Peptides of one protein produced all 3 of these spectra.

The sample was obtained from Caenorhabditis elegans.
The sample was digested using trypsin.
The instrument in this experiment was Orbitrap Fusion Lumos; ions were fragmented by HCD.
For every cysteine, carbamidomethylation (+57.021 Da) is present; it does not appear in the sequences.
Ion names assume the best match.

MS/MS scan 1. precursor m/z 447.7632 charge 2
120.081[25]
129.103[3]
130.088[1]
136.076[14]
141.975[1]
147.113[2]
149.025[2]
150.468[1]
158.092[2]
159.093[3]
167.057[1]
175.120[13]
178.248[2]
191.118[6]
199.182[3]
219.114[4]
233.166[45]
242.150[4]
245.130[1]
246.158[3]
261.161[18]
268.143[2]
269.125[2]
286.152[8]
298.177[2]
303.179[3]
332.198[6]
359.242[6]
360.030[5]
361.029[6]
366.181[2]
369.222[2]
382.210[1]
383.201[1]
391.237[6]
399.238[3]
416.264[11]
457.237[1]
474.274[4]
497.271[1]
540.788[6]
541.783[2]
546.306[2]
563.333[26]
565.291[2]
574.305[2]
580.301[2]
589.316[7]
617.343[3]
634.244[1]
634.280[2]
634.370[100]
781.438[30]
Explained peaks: 175.120 -> y1 +R, 303.179 -> y2 +Q, 416.264 -> y3 +L, 563.333 -> y4 +F, 634.370 -> y5 +A, 781.438 -> y6 +F, 261.161 -> b2 +LF, 332.198 -> b3 +A, 158.092 -> y1-NH3, 286.152 -> y2-NH3, 399.238 -> y3-NH3, 546.306 -> y4-NH3, 617.343 -> y5-NH3, 233.166 -> a2, 191.118 -> internal FA-CO, 219.114 -> internal FA, 242.150 -> internal LQ, 366.181 -> internal FAF, 120.081 -> Imm-F
ID: LFAFLQR [firm, 99%]

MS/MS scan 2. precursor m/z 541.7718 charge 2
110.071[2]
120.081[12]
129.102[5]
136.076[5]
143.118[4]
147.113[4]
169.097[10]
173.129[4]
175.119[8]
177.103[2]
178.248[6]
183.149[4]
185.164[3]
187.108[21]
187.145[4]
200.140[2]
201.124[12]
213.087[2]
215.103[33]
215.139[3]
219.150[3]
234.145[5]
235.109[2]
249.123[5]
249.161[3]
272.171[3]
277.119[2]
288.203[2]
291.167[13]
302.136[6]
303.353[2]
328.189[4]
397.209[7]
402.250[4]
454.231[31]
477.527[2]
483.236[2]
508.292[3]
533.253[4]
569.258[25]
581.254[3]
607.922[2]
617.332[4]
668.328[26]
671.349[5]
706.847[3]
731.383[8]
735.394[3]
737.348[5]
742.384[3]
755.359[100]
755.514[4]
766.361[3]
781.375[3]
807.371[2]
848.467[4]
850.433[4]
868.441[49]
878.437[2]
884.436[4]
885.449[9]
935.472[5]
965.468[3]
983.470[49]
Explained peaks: 147.113 -> y1 +K, 234.145 -> y2 +S, 291.167 -> y3 +G, 454.231 -> y4 +Y, 569.258 -> y5 +D, 668.328 -> y6 +V, 755.359 -> y7 +S, 868.441 -> y8 +I, 983.470 -> y9 +D, 215.103 -> b2 +VD, 328.189 -> b3 +I, 129.102 -> y1-H2O, 737.348 -> y7-H2O, 850.433 -> y8-H2O, 965.468 -> y9-H2O, 483.236 -> y9-H2O^2, 397.209 -> b4-H2O, 187.108 -> a2, 173.129 -> internal IS-CO, 201.124 -> internal IS, 302.136 -> internal SVD, 136.076 -> Imm-Y
ID: VDISVDYGSK [firm, 99%]

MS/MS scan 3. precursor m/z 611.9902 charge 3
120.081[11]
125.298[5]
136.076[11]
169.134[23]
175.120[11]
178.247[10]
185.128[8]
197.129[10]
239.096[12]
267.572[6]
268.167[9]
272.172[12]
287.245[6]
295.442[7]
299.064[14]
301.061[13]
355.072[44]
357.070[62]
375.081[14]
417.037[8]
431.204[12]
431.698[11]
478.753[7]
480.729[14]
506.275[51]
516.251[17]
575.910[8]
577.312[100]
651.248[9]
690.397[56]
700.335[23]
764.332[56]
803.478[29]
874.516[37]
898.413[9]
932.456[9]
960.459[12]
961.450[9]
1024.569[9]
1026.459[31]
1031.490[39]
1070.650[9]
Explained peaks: 175.120 -> y1 +R, 272.172 -> y2 +P, 506.275 -> y4 +SF, 577.312 -> y5 +A, 690.397 -> y6 +I, 803.478 -> y7 +L, 874.516 -> y8 +A, 1070.650 -> y10 +PV, 651.248 -> b6, 764.332 -> b7 +L, 960.459 -> b9 +PV, 1031.490 -> b10 +A, 700.335 -> b7-CH4SO, 932.456 -> a9, 169.134 -> internal PV-CO, 185.128 -> internal AL, 197.129 -> internal PV, 268.167 -> internal PVA, 120.081 -> Imm-F, 136.076 -> Imm-Y
ID: M[Oxidation]GPEGYLPVALIASFPR [firm, 99%]

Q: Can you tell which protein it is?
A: La-related protein 1 (larp-1, D5MCN2).

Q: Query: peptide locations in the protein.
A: VDISVDYGSK (265-274), MGPEGYLPVALIASFPR (606-622), LFAFLQR (1109-1115).

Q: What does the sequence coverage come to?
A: Residues covered: 34; residues in the protein: 1150; coverage: 3%.